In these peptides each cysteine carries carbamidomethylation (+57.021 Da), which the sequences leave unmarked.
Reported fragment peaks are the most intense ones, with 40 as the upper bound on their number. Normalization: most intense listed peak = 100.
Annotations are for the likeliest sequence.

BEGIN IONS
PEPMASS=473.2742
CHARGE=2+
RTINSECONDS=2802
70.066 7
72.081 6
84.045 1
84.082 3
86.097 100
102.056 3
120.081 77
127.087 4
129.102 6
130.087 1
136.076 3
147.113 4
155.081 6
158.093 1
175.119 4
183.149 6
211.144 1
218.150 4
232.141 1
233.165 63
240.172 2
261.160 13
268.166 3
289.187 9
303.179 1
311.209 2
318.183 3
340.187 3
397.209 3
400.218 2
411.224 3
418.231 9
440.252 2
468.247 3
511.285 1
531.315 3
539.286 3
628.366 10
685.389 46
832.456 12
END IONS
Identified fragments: y(1) +K = 147.11, y(2) +A = 218.15, y(3) +A = 289.19, y(4) +E = 418.23, y(5) +I = 531.32, y(6) +P = 628.37, y(7) +G = 685.39, y(8) +F = 832.46, b(2) +LF = 261.16, b(3) +G = 318.18, y(1)-H2O = 129.10, y(1)-NH3 = 130.09, y(4)-H2O = 400.22, a(2) = 233.17, int GP-CO = 127.09, int GP = 155.08, int PI-CO = 183.15, int PI = 211.14, int GPI = 268.17, int PIE = 340.19, int GPIE = 397.21, int PIEA = 411.22, Imm-P = 70.07, Imm-E-H2O = 84.05, Imm-K-NH3 = 84.08, Imm-L/I = 86.10, Imm-E = 102.06, Imm-F = 120.08
Candidate: LFGPIEAAK [very high, 99%]
PTMs: none | Chemical formula: C45H72N10O12 | Monoisotopic mass: 944.5331 Da | Mass error: +0.8 ppm | Share of listed intensity explained: 93% | Cleavages seen: 8 of 8 | Precursor neutral mass: 944.534 Da

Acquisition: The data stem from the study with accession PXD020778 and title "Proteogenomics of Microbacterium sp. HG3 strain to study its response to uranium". The material is from Microbacterium sp. The sample: strain: HG3. For digestion, trypsin was used. Recorded on Q Exactive HF.